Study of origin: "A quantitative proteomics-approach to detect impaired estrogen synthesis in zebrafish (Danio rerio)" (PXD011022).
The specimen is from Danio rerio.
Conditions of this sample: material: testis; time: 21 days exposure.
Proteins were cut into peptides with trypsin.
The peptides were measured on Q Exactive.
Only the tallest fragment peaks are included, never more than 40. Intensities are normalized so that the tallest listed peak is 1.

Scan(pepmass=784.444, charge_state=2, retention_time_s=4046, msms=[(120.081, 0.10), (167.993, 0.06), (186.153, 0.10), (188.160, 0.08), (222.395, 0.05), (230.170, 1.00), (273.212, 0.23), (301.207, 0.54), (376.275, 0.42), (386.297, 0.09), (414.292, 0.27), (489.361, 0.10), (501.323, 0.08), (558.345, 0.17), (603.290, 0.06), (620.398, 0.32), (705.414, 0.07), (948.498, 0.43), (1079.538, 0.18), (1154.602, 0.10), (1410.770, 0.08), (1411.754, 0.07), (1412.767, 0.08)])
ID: [TMT6plex]-AISGFQDMLK[TMT6plex]
Assignment confidence: 99%
Modified residues: a TMT 6/10/11-plex tag on the N-terminus and a TMT 6/10/11-plex tag on K10
Molecular formula: C65[13C]8H120N14[15N]2O19S
Theoretical neutral mass: 1566.8845 Da
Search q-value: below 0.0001
Protein match: ATP synthase subunit g (atp5l, Q6P6E0)
Interpreted peaks: imm F = 120.081, tag ion = 230.170, a1 = 273.212, b1 = 301.207, y1 = 376.275, a2 = 386.297, b2 = 414.292, y2 = 489.361, b3 = 501.323, b4 = 558.345, y3 = 620.398, b5 = 705.414, b7 = 948.498, b8 = 1079.538, y8 = 1154.602